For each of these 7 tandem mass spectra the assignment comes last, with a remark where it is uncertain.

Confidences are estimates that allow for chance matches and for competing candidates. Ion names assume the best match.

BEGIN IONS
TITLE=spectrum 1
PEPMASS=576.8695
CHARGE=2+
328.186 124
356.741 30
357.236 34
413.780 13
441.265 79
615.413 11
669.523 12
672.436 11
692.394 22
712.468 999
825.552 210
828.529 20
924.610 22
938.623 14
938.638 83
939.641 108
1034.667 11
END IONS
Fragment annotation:
615.413 y(4)
712.468 y(5) +P
356.741 y(5)²⁺
825.552 y(6) +I
938.638 y(7) +L
328.186 b(3) +DVL
441.265 b(4) +I
Proposed sequence: DVLIPK[hydroxyisobutyryl]IIR (fairly high)

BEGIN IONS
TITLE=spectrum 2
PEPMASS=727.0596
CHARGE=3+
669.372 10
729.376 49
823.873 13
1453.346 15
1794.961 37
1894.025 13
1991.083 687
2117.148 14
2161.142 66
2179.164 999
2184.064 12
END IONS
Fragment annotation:
669.372 y(12)²⁺
1794.961 y(15) +NEK[hydroxyisobutyryl]
1894.025 y(16) +V
1991.083 y(17) +P
2179.164 parent
Proposed sequence: TSPVNEK[hydroxyisobutyryl]TLHDQLVLAAEK (very low)

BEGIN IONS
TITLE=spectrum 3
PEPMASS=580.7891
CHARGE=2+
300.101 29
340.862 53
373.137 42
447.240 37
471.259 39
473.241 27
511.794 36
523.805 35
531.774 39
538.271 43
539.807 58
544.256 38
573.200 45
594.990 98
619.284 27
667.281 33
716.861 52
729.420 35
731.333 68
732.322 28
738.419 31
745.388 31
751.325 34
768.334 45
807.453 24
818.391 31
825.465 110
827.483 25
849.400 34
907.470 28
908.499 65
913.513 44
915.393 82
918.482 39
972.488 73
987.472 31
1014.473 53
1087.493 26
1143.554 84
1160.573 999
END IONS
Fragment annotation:
738.419 y(5)
825.465 y(6) +S
972.488 y(7) +M[Oxidation]
768.334 b(6)
915.393 b(7) +F
1014.473 b(8) +V
807.453 y(6)-H2O
908.499 y(7)-CH4SO
619.284 b(5)-H2O
1160.573 parent
Proposed sequence: TSM[Oxidation]SK[hydroxyisobutyryl]MFVK (medium)

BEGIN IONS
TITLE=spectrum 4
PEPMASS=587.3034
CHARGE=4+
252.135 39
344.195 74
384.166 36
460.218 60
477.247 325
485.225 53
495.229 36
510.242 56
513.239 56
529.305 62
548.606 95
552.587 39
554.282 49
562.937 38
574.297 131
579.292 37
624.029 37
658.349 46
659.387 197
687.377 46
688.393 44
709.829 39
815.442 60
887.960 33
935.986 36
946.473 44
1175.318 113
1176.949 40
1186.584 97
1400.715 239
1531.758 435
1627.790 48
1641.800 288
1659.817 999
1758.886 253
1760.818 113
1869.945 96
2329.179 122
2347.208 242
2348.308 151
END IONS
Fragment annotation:
529.305 y(4)
658.349 y(5) +E
1186.584 y(9)
1400.715 y(10) +K[hydroxyisobutyryl]
1531.758 y(11) +M
1659.817 y(12) +Q
1869.945 y(14) +PI
477.247 b(4)
574.297 b(5) +P
687.377 b(6) +I
344.195 b(6)²⁺
815.442 b(7) +Q
946.473 b(8) +M
1641.800 y(12)-H2O
460.218 b(4)-NH3
659.387 a(6)
Proposed sequence: KYGQPIQMK[hydroxyisobutyryl]YVEHEERPK (low)

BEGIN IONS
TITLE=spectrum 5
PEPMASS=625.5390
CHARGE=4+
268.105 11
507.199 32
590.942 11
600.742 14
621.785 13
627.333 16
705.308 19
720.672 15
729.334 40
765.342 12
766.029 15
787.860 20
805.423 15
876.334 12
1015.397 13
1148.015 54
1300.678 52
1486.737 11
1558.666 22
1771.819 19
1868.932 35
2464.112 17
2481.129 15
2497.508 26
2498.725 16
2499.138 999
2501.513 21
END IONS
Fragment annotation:
729.334 y(6)
1300.678 y(10)
1486.737 y(11) +W
1868.932 y(15)
1148.015 y(18)²⁺ +HC[Carbamidomethyl]E
876.334 b(8)
507.199 b(9)²⁺ +H
705.308 b(12)²⁺ +WPI
590.942 b(14)³⁺ +FK[hydroxyisobutyryl]
2499.138 parent
Proposed sequence: GFHC[Carbamidomethyl]ESSAHWPIFK[hydroxyisobutyryl]WSHDGK (low)

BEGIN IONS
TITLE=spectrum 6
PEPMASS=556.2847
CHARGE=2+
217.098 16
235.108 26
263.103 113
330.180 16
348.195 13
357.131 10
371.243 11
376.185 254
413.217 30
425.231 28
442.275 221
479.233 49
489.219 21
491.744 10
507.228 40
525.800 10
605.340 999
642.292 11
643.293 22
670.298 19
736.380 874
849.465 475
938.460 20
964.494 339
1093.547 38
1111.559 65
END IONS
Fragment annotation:
736.380 y(5)
849.465 y(6) +L
425.231 y(6)²⁺
964.494 y(7) +D
263.103 b(2) +FD
376.185 b(3) +L
235.108 a(2)
348.195 a(3)
1111.559 parent
Proposed sequence: FDLM[Oxidation]EK[Lactyl]LK (very low); FDLM[Oxidation]EKLK[Lactyl] (very low)

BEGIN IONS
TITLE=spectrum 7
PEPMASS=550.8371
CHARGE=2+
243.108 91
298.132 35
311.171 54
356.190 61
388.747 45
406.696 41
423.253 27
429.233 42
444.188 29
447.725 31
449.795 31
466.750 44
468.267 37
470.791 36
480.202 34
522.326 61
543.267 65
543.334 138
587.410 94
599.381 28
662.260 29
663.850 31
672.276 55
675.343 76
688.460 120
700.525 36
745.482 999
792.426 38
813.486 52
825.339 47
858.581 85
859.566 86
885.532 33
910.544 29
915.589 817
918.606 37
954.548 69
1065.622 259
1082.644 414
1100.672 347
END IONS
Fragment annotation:
587.410 y(4)
688.460 y(5) +T
745.482 y(6) +G
858.581 y(7) +I
915.589 y(8) +G
522.326 y(9)²⁺ +Q
243.108 b(3) +GQG
356.190 b(4) +I
954.548 b(9)
1100.672 parent
Proposed sequence: GQGIGTK[hydroxyisobutyryl]IIK (medium); GQGIGTKIIK[hydroxyisobutyryl] (very low)

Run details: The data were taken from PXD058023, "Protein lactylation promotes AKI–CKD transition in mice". Sample organism: Mus musculus. Peptides were produced with trypsin as the protease. The experiment used timsTOF Pro as its mass spectrometer. These are deconvoluted peaks, so an ion of higher charge, the precursor included, can appear at its 1+ m/z.